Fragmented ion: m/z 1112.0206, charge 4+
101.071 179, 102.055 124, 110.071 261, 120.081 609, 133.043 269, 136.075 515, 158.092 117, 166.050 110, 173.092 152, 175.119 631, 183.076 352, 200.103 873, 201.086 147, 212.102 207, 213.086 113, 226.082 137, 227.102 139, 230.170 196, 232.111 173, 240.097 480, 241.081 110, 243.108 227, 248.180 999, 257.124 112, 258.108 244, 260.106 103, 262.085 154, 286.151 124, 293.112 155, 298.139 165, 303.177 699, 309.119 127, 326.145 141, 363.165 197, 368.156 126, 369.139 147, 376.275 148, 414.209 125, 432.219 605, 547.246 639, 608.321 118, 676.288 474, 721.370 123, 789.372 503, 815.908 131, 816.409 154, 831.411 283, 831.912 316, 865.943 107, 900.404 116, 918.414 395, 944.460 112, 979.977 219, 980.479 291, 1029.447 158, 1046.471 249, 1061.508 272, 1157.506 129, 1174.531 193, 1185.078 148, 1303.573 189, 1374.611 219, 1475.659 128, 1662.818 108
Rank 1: (+229.16)-AQYEPLFHMLSDPEAYVFTC(+57.02)VNQTAEQQELEDEQR - high, 98%
Modifications: a TMT 6/10/11-plex tag on the N-terminus and carbamidomethylation on C20
Calculated mass: 4444.0467 Da
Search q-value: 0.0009
Marked peaks:
101.071 179 (imm Q), 102.055 124 (imm E), 110.071 261 (imm H), 120.081 609 (imm F), 133.043 269 (imm C(cam)), 136.075 515 (imm Y), 158.092 117 (y1-NH3), 166.050 110 (?), 173.092 152 (internal TA), 175.119 631 (y1), 183.076 352 (internal EA-H2O), 200.103 873 (?), 201.086 147 (internal EA), 212.102 207 (?), 213.086 113 (internal DP), 226.082 137 (?), 227.102 139 (internal EP), 230.170 196 (tag ion), 232.111 173 (internal C(+57.02)V-CO), 240.097 480 (internal EQ-H2O), 241.081 110 (?), 243.108 227 (internal NQ), 248.180 999 (?), 257.124 112 (internal QQ), 258.108 244 (internal EQ), 260.106 103 (internal C(+57.02)V), 262.085 154 (internal TC(+57.02)), 286.151 124 (y2-NH3), 293.112 155 (internal YE), 298.139 165 (internal PEA), 303.177 699 (y2), 309.119 127 (?), 326.145 141 (?), 363.165 197 (?), 368.156 126 (?), 369.139 147 (?), 376.275 148 (?), 414.209 125 (y3-H2O), 432.219 605 (y3), 547.246 639 (y4), 608.321 118 (b8^2), 676.288 474 (y5), 721.370 123 (b4), 789.372 503 (y6), 815.908 131 (?), 816.409 154 (?), 831.411 283 (b12^2), 831.912 316 (b12^2 isotope), 865.943 107 (?), 900.404 116 (y7-H2O), 918.414 395 (y7), 944.460 112 (b14^2), 979.977 219 (b15^2), 980.479 291 (b15^2 isotope), 1029.447 158 (y8-NH3), 1046.471 249 (y8), 1061.508 272 (b16^2), 1157.506 129 (y9-NH3), 1174.531 193 (y9), 1185.078 148 (?), 1303.573 189 (y10), 1374.611 219 (y11), 1475.659 128 (y12), 1662.818 108 (?)

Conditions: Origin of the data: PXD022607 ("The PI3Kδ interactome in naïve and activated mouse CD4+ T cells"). The biological source of the sample is Mus musculus. Conditions of this sample: material: CD4+ T cell blasts; extract: streptavidin affinity purification; mixed: p110δ-AviTag vs control pull-down, unstimulated vs TCR-stimulated. Proteins were digested with trypsin. Precursors were fragmented using HCD; instrument: Q Exactive Plus.